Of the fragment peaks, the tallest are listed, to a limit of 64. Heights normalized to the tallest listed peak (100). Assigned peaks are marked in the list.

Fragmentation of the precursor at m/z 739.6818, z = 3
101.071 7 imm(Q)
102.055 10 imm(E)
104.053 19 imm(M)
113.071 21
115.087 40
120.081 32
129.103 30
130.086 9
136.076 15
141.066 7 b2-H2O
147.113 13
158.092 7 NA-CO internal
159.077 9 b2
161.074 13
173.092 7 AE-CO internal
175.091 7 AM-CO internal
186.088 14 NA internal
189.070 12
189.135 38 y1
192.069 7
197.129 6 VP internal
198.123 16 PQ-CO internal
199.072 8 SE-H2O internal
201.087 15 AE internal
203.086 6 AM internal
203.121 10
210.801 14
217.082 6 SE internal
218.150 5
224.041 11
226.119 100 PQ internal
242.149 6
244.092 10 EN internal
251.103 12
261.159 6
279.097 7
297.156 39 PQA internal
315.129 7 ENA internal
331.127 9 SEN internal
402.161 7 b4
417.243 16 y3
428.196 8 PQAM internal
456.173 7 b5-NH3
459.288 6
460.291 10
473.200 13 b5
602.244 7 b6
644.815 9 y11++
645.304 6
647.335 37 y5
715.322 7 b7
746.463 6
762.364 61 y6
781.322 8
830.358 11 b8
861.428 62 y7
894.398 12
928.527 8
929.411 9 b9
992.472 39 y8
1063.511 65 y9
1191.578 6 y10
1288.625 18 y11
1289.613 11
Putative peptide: ASENAEIDVPQAMVDTELDR[Methyl], moderate; or ASENAEIDVPQAMVDTELD[Methyl]R, very low
Same sequence; the site is what is uncertain.
Protein match: Trigger factor (tig, P80698) | Protein positions: 296-315 | Taxon: Bacillus subtilis | Measured neutral mass: 2216.024 Da

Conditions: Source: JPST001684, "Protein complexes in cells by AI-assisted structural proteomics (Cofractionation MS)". Species of origin: Bacillus subtilis subsp. subtilis str. 168. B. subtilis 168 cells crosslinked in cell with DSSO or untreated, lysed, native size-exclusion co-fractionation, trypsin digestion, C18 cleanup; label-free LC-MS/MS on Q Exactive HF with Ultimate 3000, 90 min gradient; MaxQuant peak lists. Sample details: strain: 168. Digestion: trypsin.